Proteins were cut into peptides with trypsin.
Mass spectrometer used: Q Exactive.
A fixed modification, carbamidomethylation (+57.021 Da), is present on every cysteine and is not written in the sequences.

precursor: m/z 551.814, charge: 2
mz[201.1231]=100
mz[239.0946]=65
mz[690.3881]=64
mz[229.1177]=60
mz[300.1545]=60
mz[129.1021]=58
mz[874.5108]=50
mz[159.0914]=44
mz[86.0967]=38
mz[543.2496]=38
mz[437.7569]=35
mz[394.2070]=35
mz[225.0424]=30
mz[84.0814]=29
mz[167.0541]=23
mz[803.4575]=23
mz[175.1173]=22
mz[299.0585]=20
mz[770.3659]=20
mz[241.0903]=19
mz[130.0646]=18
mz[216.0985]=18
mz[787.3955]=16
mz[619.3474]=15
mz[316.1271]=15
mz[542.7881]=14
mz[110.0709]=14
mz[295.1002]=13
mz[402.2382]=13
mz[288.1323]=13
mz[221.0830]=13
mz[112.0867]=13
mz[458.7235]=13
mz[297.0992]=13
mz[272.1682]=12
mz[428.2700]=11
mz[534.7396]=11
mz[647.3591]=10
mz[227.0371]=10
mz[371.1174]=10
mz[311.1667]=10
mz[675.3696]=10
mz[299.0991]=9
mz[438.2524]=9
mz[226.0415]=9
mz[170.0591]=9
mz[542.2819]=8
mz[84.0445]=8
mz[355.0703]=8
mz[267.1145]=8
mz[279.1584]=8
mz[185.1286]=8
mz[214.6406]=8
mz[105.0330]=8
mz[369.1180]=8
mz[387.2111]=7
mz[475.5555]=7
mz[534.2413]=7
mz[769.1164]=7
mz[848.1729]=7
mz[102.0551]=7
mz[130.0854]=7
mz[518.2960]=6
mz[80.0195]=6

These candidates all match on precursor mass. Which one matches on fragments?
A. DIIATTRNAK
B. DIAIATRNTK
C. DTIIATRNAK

B; DIAIATRNTK.

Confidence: very strong
Fragment ions:
m/z 84.0814: imm(K-NH3)
m/z 86.0967: imm(L/I)
m/z 112.0867: imm(R-NH3)
m/z 129.1021: y1-H2O
m/z 130.0854: y1-NH3
m/z 201.1231: a2
m/z 229.1177: b2
m/z 300.1545: b3
m/z 402.2382: y7 2+
m/z 437.7569: y8 2+
m/z 518.2960: y4
m/z 619.3474: y5
m/z 690.3881: y6
m/z 803.4575: y7
m/z 874.5108: y8